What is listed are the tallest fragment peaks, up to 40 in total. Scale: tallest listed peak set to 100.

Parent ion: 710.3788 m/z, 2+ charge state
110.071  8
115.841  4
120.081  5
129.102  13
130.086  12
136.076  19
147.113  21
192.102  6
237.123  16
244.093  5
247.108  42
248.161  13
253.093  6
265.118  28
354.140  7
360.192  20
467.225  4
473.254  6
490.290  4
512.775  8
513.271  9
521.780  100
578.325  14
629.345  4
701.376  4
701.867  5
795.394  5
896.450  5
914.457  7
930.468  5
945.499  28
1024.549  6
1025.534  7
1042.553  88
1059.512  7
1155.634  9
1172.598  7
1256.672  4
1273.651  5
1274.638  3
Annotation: y1 = 147.113 | y2 = 248.161 | y4 = 490.290 | y8 = 945.499 | y8^2 = 473.254 | y9 = 1042.553 | y9^2 = 521.780 | y10 = 1155.634 | y10^2 = 578.325 | b2 = 265.118 | b8 = 930.468 | b9 = 1059.512 | b10 = 1172.598 | b11 = 1273.651 | y1-H2O = 129.102 | y1-NH3 = 130.086 | y9-H2O = 1024.549 | y9-NH3 = 1025.534 | y9-H2O^2 = 512.775 | y9-NH3^2 = 513.271 | b2-H2O = 247.108 | b3-H2O = 360.192 | a2 = 237.123 | p-H2O^2 = 701.376 | p-NH3^2 = 701.867 | immonium Y = 136.076
Best match: YTLPPSRDELTK
Est. probability: 0.99
Also possible: none
PTMs: none
Calculated mass: 1418.7405 Da
Precursor mass error: +1.8 ppm
Explained intensity: 87%
Bonds covered: 7 of 11
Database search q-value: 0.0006
Precursor neutral mass: 1418.743 Da
Order not shown by the fragments: Y1-T2, P5-D8

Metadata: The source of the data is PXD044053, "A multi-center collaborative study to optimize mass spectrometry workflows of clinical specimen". The sample analysed here came from Homo sapiens. enzyme=trypsin. The fragmentation method was HCD.